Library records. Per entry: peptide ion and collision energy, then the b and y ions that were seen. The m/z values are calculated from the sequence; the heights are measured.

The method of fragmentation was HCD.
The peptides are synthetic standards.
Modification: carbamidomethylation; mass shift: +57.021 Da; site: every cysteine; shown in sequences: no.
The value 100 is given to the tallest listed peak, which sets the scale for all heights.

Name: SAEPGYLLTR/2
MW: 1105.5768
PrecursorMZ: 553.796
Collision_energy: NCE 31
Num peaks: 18
159.076 41 b2
175.119 3 y1
276.167 7 y2
288.119 10 b3
333.203 1 y5^2
361.713 1 y6^2
385.172 1 b4
389.251 14 y3
410.240 64 y7^2
442.193 1 b5
474.761 1 y8^2
502.335 19 y4
605.257 1 b6
665.398 8 y5
718.341 1 b7
722.420 23 y6
819.472 100 y7
948.515 7 y8

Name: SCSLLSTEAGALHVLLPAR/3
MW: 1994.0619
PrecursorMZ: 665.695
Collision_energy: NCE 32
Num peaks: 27
175.119 17 y1
248.070 47 b2
285.192 5 y5^2
335.102 39 b3
343.209 51 y3
403.256 16 y7^2
448.186 15 b4
456.293 31 y4
495.316 5 y9^2
523.827 11 y10^2
559.346 27 y11^2
561.270 5 b5
569.377 42 y5
623.867 16 y12^2
668.445 27 y6
674.391 30 y13^2
717.907 100 y14^2
774.449 51 y15^2
805.504 55 y7
830.991 19 y16^2
874.507 24 y17^2
918.588 19 y8
989.625 10 y9
1046.647 35 y10
1117.684 21 y11
1246.727 12 y12
1434.806 7 y14

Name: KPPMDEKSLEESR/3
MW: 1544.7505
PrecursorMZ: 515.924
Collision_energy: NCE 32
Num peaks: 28
175.119 5 y1
226.155 12 b2
262.151 24 y2
317.164 2 y5^2
360.680 1 y6^2
391.194 14 y3
413.710 1 b7^2
424.727 6 y7^2
457.226 2 b8^2
489.249 12 y8^2
520.236 29 y4
546.762 7 y9^2
569.275 13 b5
578.289 1 b10^2
612.282 12 y10^2
633.320 20 y5
642.811 1 b11^2
660.809 100 y11^2
698.318 13 b6
709.335 99 y12^2
720.352 47 y6
826.413 4 b7
848.447 7 y7
913.445 1 b8
977.490 6 y8
1092.517 7 y9
1223.557 3 y10
1320.610 3 y11

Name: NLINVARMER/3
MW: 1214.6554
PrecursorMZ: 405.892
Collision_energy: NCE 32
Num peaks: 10
175.119 100 y1
228.134 23 b2
296.155 5 y4^2
331.674 17 y5^2
381.208 15 y6^2
435.202 6 y3
438.229 80 y7^2
455.261 7 b4
494.771 85 y8^2
551.313 18 y9^2

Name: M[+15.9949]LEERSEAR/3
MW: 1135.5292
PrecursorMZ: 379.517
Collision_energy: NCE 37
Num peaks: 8
175.119 100 y1
246.156 37 y2
309.670 9 y5^2
374.191 21 y6^2
375.199 6 y3
438.712 13 y7^2
462.231 16 y4
495.254 3 y8^2

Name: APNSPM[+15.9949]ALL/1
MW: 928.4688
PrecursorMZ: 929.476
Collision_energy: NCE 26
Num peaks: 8
370.172 6 b4
560.311 92 y5
614.260 17 b6
647.343 16 y6
685.297 42 b7
761.386 7 y7
798.381 100 b8
858.439 20 y8

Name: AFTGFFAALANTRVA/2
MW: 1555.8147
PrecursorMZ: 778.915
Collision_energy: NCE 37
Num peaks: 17
189.123 4 y2
219.113 46 b2
320.160 8 b3
345.224 8 y3
377.182 17 b4
446.272 15 y4
524.250 7 b5
560.315 25 y5
631.352 63 y6
671.319 2 b6
744.436 52 y7
815.473 80 y8
886.510 100 y9
1033.579 91 y10
1180.647 19 y11
1237.669 29 y12
1338.716 23 y13

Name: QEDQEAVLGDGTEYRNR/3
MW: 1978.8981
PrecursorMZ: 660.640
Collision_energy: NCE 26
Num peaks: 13
175.119 13 y1
258.108 17 b2
373.135 14 b3
419.712 23 y6^2
448.223 30 y7^2
534.247 46 y9^2
590.789 54 y10^2
640.323 63 y11^2
675.842 100 y12^2
740.363 69 y13^2
804.392 34 y14^2
838.417 52 y6
861.906 71 y15^2